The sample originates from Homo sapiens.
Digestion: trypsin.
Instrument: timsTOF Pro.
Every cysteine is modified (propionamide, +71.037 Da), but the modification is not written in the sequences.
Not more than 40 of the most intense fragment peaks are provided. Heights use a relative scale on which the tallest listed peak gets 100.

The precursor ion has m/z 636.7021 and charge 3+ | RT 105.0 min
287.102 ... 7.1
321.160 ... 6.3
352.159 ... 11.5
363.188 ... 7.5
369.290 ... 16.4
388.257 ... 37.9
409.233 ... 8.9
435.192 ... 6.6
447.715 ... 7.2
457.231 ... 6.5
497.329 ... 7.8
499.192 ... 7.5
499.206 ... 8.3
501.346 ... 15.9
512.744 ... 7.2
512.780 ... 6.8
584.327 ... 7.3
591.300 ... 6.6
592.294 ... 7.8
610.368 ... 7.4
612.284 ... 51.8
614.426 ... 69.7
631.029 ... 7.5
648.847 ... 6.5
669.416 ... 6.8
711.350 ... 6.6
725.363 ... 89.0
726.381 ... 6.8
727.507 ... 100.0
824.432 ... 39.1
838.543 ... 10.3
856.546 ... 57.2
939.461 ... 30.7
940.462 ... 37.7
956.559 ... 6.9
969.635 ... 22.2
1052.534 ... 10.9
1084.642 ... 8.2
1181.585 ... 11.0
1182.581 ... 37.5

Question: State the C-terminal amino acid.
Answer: K, lysine.

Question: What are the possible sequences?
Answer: DVHM(ox)LLVDLELLLGIAK
Estimated probability: 0.99

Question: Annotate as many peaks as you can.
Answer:
727.507: y7
725.363: b6
614.426: y6
856.546: y8
612.284: b5
824.432: b7
388.257: y4
939.461: b8
969.635: y9
501.346: y5
352.159: b3
1181.585: b10
1052.534: b9
838.543: y8-H2O
1084.642: y10
631.029: parent-NH3^3+
363.188: b6^2+
499.192: b4
591.300: b10^2+
457.231: internal VDLE

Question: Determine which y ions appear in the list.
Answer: y4, y5, y6, y7, y8, y9 and y10.